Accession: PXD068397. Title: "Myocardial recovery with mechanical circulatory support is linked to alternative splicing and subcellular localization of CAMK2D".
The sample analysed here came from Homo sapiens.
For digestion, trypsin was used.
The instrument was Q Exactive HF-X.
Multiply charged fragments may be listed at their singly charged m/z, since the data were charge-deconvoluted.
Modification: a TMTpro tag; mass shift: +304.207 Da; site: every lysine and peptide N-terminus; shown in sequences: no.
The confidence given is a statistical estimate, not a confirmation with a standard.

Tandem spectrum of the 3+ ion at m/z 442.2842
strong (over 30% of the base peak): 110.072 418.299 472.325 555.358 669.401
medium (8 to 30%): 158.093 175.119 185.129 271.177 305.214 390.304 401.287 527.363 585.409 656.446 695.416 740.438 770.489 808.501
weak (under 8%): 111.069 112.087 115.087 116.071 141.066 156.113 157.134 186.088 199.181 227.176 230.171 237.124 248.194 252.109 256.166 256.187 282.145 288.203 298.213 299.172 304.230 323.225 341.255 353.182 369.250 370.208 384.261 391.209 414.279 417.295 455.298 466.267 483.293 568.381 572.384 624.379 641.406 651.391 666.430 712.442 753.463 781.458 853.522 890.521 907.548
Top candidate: LHNALALIR
How sure: firm
Molecular formula: C54[13C]7H106N16[15N]2O14; Error: -0.3 ppm; Backbone bonds with an ion: 8 of 8; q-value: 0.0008; Organism: Homo sapiens; Measured neutral mass: 1323.831 Da
Peaks accounted for:
- y1, 175.119
- y2, 288.203
- y3, 401.287
- y4, 472.325
- y5, 585.409
- y6, 656.446
- y7, 770.489
- y8, 907.548
- b1, 418.299
- b2, 555.358
- b3, 669.401
- b4, 740.438
- b5, 853.522
- y1-NH3, 158.093
- y2-NH3, 271.177
- y3-NH3, 384.261
- y4-NH3, 455.298
- y5-NH3, 568.381
- y7-NH3, 753.463
- y8-NH3, 890.521
- b3-H2O, 651.391
- a1, 390.304
- a2, 527.363
- a3, 641.406
- a4, 712.442
- internal AL-CO, 157.134
- internal AL, 185.129
- internal NA, 186.088
- internal LI-CO, 199.181
- internal LI, 227.176
- internal HN, 252.109
- internal ALA, 256.166
- internal LAL, 298.213
- internal NAL, 299.172
- internal ALAL, 369.250
- internal NALA, 370.208
- imm H, 110.072
- imm R-NH3, 112.087
- tag ion, 305.214